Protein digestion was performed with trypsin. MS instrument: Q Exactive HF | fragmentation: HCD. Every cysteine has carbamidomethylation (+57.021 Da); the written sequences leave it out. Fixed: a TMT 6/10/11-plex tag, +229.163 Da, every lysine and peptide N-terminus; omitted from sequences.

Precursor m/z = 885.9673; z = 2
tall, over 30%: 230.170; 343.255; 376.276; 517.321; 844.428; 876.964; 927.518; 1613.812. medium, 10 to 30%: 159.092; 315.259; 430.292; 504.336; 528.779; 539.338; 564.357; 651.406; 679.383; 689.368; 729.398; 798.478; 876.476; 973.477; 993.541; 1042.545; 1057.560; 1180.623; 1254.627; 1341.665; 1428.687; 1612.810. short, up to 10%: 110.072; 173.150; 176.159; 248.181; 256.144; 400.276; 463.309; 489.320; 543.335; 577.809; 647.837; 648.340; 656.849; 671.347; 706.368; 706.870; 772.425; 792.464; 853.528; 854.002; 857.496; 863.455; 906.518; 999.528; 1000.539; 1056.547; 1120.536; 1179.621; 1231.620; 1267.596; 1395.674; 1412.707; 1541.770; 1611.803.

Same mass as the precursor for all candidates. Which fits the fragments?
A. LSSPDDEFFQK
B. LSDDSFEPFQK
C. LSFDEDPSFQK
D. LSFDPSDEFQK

Answer: A

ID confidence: 99%
Ion assignments:
- 376.276: y_1+
- 504.336: y_2+
- 651.406: y_3+
- 798.478: y_4+
- 927.518: y_5+
- 1042.545: y_6+
- 1254.627: y_8+
- 1341.665: y_9+
- 1428.687: y_10+
- 343.255: b_1+
- 430.292: b_2+
- 517.321: b_3+
- 729.398: b_5+
- 844.428: b_6+
- 973.477: b_7+
- 1120.536: b_8+
- 1267.596: b_9+
- 1395.674: b_10+
- 315.259: a_1+
- 489.320: a_3+
- 876.964: prec-H2O++
- 230.170: intact tag